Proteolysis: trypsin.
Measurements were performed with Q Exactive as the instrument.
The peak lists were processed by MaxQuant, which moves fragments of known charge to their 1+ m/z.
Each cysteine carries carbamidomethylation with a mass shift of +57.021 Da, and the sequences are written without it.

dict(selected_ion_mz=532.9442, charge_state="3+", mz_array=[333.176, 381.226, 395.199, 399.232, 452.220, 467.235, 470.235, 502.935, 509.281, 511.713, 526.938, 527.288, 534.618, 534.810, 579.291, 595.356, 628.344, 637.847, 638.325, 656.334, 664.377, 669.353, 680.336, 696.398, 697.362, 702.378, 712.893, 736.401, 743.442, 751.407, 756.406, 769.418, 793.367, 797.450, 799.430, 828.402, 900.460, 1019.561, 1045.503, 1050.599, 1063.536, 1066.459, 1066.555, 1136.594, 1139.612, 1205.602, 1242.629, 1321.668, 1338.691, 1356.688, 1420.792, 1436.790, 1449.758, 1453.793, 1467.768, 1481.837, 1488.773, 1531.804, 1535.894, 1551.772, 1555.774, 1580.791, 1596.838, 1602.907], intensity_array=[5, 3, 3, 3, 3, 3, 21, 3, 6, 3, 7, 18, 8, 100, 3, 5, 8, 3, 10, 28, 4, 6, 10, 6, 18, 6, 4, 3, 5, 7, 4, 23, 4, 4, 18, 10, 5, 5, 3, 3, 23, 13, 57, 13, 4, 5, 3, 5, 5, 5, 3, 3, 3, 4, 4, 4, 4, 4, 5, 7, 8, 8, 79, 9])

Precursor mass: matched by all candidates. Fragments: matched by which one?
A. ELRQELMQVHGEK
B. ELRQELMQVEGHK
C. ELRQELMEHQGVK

(A)

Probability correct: 0.99
Assigned peaks: 333.176 y3, 381.226 b3-18, 399.232 b3, 452.220 y4-18, 470.235 y4, 509.281 b4-18, 526.938 p-18^3+, 527.288 b4, 628.344 a5, 638.325 b5-18, 656.334 b5, 680.336 y6-17, 697.362 y6, 751.407 b6-18, 769.418 b6, 828.402 y7, 900.460 b7, 1321.668 b11, 1449.758 y12-18, 1467.768 y12